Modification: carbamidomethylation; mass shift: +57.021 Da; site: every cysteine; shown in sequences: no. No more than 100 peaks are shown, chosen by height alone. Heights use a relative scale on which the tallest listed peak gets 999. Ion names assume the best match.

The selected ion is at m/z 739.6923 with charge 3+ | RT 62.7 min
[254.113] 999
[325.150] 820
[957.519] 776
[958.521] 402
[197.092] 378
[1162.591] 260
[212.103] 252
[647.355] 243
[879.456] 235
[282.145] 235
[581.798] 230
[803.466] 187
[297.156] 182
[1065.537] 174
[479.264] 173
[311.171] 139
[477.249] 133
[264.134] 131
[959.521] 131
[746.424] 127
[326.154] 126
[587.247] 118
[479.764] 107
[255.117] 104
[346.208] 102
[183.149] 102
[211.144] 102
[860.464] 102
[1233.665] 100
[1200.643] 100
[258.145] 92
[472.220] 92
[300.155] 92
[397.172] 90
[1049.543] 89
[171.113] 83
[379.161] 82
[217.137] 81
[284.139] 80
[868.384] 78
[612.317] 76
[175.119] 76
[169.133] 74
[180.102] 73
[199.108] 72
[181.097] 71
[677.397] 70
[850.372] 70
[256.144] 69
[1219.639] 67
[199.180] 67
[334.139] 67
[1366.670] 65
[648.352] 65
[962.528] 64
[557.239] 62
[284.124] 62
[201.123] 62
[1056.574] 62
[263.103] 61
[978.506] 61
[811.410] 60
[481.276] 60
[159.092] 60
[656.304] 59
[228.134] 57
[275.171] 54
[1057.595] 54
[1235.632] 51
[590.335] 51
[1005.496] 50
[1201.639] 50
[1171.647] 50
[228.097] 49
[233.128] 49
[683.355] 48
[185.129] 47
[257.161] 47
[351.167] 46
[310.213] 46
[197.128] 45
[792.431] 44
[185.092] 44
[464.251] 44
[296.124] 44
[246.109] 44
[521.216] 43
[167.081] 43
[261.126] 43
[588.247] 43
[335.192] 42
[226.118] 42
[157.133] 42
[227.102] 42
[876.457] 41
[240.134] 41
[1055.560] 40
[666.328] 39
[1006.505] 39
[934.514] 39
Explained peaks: int. VP-28 169.133, int. GL 171.113, int. PT-18 181.097, b2 197.092, int. VP 197.128, int. PT 199.108, int. PN 212.103, a3 226.118, b3 254.113, b3 isotope 255.117, y2-18 257.161, y2-17 258.145, int. FD 263.103, y2 275.171, int. PTT-18 282.145, a4 297.156, int. PTT 300.155, int. VPN 311.171, b4 325.150, b4 isotope 326.154, int. AFD 334.139, y3 346.208, b5 472.220, y4 477.249, y9^2 479.264, y9^2 isotope 479.764, int. PNVGL 481.276, b6 587.247, b6 isotope 588.247, y5 590.335, int. PNVGLM 612.317, y6 647.355, y6 isotope 648.352, y7 746.424, y8 860.464, b9-18 868.384, y9 957.519, y9 isotope 958.521, y9 2nd isotope 959.521, y12 1200.643, y12 isotope 1201.639
Possible peptides:
1. VN[-17.0265]GAFDPTTMGSVPNVGLMAQK (likely, 75%)
Precursor neutral mass: 2216.055 Da

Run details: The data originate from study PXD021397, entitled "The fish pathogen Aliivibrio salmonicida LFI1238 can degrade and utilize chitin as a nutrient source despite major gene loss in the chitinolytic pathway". Sample source (organism): Aliivibrio salmonicida LFI1238. Enzyme used for proteolysis: trypsin. The instrument in this experiment was Q Exactive; ions were fragmented by HCD.